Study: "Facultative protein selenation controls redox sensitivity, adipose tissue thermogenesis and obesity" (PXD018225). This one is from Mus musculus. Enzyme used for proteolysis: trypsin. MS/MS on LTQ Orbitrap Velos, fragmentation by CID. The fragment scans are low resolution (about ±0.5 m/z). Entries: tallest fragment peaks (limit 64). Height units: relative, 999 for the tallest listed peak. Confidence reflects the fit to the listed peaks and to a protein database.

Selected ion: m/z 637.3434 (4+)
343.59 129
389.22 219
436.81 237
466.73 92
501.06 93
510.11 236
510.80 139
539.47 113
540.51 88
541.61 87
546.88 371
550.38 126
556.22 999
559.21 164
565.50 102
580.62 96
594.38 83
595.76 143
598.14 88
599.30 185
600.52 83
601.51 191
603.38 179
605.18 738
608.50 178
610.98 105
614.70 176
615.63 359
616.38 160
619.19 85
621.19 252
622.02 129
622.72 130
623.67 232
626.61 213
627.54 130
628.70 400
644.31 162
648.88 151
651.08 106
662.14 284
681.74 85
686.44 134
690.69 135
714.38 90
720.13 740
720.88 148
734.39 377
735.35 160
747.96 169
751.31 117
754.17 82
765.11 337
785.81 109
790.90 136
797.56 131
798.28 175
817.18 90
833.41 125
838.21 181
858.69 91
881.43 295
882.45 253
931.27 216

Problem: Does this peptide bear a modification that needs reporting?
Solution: The answer is yes: a TMT 6/10/11-plex tag on the N-terminus and a TMT 6/10/11-plex tag on K7.

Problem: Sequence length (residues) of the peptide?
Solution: Length: 18 residues.

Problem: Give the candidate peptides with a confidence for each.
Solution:
#1 (+229.16)-RANDADK(+229.16)APMHFMVDTLR - secure

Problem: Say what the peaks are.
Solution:
ion	m/z
b11+++	556.22
b15+++	720.13
b12+++	605.18
y6	734.39
b7++	615.63
b10++	765.11
y7	881.43
y3	389.22
y14++	931.27
y12++	838.21
y5	603.38
y6 isotope	735.35
b4	686.44
b11++	833.41